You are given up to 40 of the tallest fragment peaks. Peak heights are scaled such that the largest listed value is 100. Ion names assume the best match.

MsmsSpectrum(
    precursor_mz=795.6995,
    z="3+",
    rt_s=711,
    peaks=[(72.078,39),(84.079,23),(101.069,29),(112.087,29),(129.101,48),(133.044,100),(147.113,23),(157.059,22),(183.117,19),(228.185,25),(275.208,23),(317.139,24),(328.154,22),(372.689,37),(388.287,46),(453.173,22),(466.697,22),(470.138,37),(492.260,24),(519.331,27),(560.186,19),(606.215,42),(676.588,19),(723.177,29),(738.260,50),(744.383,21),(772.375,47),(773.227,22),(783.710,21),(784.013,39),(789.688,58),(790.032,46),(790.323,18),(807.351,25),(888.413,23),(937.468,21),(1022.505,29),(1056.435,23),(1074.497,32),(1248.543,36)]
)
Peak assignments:
y1+ 147.113
y2+ 275.208
y3+ 388.287
y4+ 519.331
y8+ 1022.505
y13++ 807.351
b7+ 772.375
b11+ 1248.543
y1-H2O+ 129.101
b6-H2O++ 328.154
a1+ 133.044
a7+ 744.383
precursor-H2O+++ 789.688
precursor-NH3+++ 790.032
immonium V 72.078
immonium K-NH3 84.079
immonium Q 101.069
immonium R-NH3 112.087
Assignment: C(cam)LRGEGVC(cam)STQN(deam)SQQC(cam)MLKK
How sure: 55%
Competing matches: C(cam)LRGEGVC(cam)STQNSQQC(cam)MLKK picked at isotope +1 15%; C(cam)LRGEGVC(cam)STQ(deam)NSQQC(cam)MLKK 10%
Protein match: Acrosomal vesicle protein 1 (ACRV1, A0A3Q2I040); Residues: 130-149; Species: Equus caballus; Precursor neutral mass: 2384.077 Da

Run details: In terms of species, the sample is from Equus caballus. The protease used was trypsin. Fragmentation was done with CID.